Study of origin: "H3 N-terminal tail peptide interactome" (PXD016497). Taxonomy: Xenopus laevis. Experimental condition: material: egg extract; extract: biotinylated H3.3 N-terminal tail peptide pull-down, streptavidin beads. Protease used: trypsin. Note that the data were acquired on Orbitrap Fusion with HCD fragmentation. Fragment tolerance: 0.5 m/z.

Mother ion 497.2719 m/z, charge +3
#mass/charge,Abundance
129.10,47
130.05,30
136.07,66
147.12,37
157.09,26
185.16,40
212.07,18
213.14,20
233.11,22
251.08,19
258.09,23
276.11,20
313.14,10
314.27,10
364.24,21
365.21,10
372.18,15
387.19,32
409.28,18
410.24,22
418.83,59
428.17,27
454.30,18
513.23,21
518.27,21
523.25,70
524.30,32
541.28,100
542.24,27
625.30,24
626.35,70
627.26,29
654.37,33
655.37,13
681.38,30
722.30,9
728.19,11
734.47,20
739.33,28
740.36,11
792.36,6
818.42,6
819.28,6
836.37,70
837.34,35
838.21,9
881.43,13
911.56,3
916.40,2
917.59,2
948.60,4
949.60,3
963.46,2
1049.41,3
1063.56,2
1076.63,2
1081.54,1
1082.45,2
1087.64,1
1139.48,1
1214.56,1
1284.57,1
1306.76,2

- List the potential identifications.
  RSPLSIPNTDYVK [0.99]

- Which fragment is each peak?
  b5 or b10²⁺ (541.28), b5-H2O (523.25), y7 (836.37), imm(Y) (136.07), y7²⁺ (418.83), a1 or y1-H2O (129.10), y1 (147.12), y7 isotope (837.34), b6 (654.37), y6 (739.33), y5 (625.30), y3 (409.28), b4 (454.30), b6 isotope (655.37), y6 isotope (740.36), a3 or y5²⁺ (313.14), y6-NH3 (722.30), y7-H2O (818.42), b9-H2O (948.60), b10 (1081.54)

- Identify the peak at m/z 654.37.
  Assignment for m/z 654.37: b6, i.e. the first 6 residues (RSPLSI), charge 1+.

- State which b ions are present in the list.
  b4, b6 and b10.